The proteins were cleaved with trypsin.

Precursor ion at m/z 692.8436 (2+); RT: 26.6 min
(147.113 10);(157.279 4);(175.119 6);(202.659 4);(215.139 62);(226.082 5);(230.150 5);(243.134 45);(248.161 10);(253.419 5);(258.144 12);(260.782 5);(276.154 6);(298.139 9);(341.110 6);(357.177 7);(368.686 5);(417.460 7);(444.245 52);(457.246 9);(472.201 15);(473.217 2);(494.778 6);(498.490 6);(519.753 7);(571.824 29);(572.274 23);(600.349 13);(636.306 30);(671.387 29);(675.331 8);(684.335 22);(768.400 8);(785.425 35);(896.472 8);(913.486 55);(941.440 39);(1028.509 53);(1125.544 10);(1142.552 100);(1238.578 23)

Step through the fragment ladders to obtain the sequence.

The precursor appears at m/z 692.8436 with charge 2+; its neutral mass is 1383.673 Da.

y-ion ladder, read starting at the C-terminus, from H2O plus a proton (19.018):
y1 147.113: +128.095 = K
y2 276.154: +129.041 = E
y4 444.245: +168.091 = a gap that fits A + P (order open)
y5 600.349: +156.104 = R
y6 671.387: +71.038 = A
y7 785.425: +114.038 = N
y8 913.486: +128.061 = Q
y9 1028.509: +115.023 = D
y10 1142.552: +114.043 = N
The whole peptide (MH+) lies 242.13 above the last y ion, matching a gap that fits E + L/I, or K + N (order open)

b-ion series, N-terminus onward, starting at 1.007 (a proton):
b2 243.134: +242.127 = a gap that fits E + L/I, or K + N (order open)
b3 357.177: +114.043 = N
b4 472.201: +115.024 = D
b? 941.440: +469.239 = an open gap
b? 1238.578: +297.138 = an open gap
The gap from the last b ion to the whole peptide (MH+, less water) is 128.09, which corresponds to K

Sequence with mass gaps: [gap 242.127]NDQNAR[gap 168.091]EK.

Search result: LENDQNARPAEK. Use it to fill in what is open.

LE accounts for the 242.127 gap (calc. 242.127).
PA accounts for the 168.091 gap (calc. 168.090).
The peptide's calculated mass is 1383.674 Da.

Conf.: very high, 99%
Interpreted peaks: 147.113 y(1), 276.154 y(2), 444.245 y(4), 600.349 y(5), 671.387 y(6), 785.425 y(7), 913.486 y(8), 457.246 y(8)++, 1028.509 y(9), 1142.552 y(10), 636.306 y(11)++, 243.134 b(2), 357.177 b(3), 472.201 b(4), 941.440 b(8), 519.753 b(9)++, 1238.578 b(11), 258.144 y(2)-H2O, 768.400 y(7)-NH3, 1125.544 y(10)-NH3, 215.139 a(2), 684.335 precursor-NH3++, 298.139 int PAE